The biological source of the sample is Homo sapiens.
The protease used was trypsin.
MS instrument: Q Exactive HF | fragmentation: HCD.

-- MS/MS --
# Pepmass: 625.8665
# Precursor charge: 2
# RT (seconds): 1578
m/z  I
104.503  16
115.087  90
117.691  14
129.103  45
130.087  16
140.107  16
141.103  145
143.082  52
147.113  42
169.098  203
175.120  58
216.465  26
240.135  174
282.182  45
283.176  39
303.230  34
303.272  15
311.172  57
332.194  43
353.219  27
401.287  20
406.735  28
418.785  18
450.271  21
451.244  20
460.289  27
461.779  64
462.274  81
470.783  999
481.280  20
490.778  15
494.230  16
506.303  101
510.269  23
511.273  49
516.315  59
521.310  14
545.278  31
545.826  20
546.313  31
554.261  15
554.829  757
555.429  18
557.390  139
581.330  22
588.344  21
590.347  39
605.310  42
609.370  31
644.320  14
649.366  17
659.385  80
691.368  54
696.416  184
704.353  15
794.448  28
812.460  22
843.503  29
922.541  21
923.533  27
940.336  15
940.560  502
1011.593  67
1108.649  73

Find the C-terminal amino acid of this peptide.
Residue: lysine (K).

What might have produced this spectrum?
AAPAPK[Propionyl]AQKGQK
Match confidence: 90%

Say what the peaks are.
a2+ (115.09); y1-H2O+ (129.10); y1-NH3+ (130.09); int. AP-CO (141.10); b2+ (143.08); y1+ (147.11); int. AP (169.10); b3+ (240.14); int. PK[Propionyl] (282.18); a4+ (283.18); b4+ (311.17); y3+ (332.19); int. APK[Propionyl] (353.22); int. PAPK[Propionyl] (450.27); y4+ (460.29); y8-NH3++ (462.27); y8++ (470.78); int. PK[Propionyl]AQ (481.28); y9++ (506.30); int. PAPK[Propionyl]A (521.31); y10-NH3++ (546.31); y10++ (554.83); y5+ (588.34); y11++ (590.35); int. PK[Propionyl]AQK (609.37); int. PAPK[Propionyl]AQ (649.37); y6+ (659.39); y7+ (843.50); y8-NH3+ (923.53); y8+ (940.56); y9+ (1011.59); y10+ (1108.65)

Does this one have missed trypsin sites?
The count is 1, after K9.

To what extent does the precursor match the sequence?
Compared with the calculated m/z (625.8644), the error amounts to +3.3 ppm.

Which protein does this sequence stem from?
Large ribosomal subunit protein eL14 (RPL14, P50914), residues 188 to 199.